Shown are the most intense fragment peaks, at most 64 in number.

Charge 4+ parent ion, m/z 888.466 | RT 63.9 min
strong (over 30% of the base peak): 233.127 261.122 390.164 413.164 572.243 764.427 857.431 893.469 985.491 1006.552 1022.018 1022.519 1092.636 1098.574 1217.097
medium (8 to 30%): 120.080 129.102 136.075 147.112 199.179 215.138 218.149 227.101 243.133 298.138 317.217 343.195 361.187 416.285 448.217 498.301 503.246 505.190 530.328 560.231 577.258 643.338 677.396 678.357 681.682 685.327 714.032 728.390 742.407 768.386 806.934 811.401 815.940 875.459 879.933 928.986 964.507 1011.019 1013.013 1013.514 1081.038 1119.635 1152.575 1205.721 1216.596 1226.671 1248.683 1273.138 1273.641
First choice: IRLDTEEQLKEKFPEADPYEIIESFNVVAK
Match confidence: confident
Close rivals: none
Molecular formula: C161H252N38O52 | Calculated monoisotopic mass: 3549.8243 Da | Taxon: Homo sapiens | Stretches of unproven order: I1-D4, T5-E6, P14-E15
Marked peaks: 120.08 = immonium F; 129.10 = y1-H2O; 136.08 = immonium Y; 147.11 = y1; 215.14 = internal-EI-CO; 218.15 = y2; 227.10 = internal-PE; 233.13 = internal-PY-CO; 243.13 = internal-EI; 261.12 = internal-PY; 298.14 = internal-PEA; 317.22 = y3; 361.19 = internal-FNV; 390.16 = internal-PYE; 413.16 = internal-PEAD; 416.29 = y4; 448.22 = internal-SFNV; 498.30 = b4; 503.25 = internal-PYEI; 505.19 = internal-DPYE; 530.33 = y5; 643.34 = b16(3+); 677.40 = y6; 678.36 = b11(2+); 681.68 = b17(3+); 714.03 = b18(3+); 728.39 = b6; 742.41 = b12(2+); 764.43 = y7; 768.39 = b19(3+); 806.93 = b13-H2O(2+); 811.40 = b20(3+); 815.94 = b13(2+); 857.43 = b7; 875.46 = y8-H2O; 893.47 = y8; 928.99 = b15(2+); 964.51 = b16(2+); 985.49 = b8; 1006.55 = y9; 1013.01 = b17-H2O(2+); 1013.51 = b17-NH3(2+); 1022.02 = b17(2+); 1022.52 = b17(2+) 13C; 1098.57 = b9; 1119.64 = y10; 1216.60 = b20(2+); 1217.10 = b20(2+) 13C; 1226.67 = b10; 1248.68 = y11; 1273.14 = b21(2+); 1273.64 = b21(2+) 13C

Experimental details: Organism of origin: Homo sapiens. The sample: clinical group: histologically normal; time: fetal; material: testis; extract: basic reversed-phase peptide fractionation; method: basic reversed-phase fractionation, LTQ Orbitrap Elite; fraction: 24. The proteins had been digested by trypsin. The spectra were recorded with HCD fragmentation.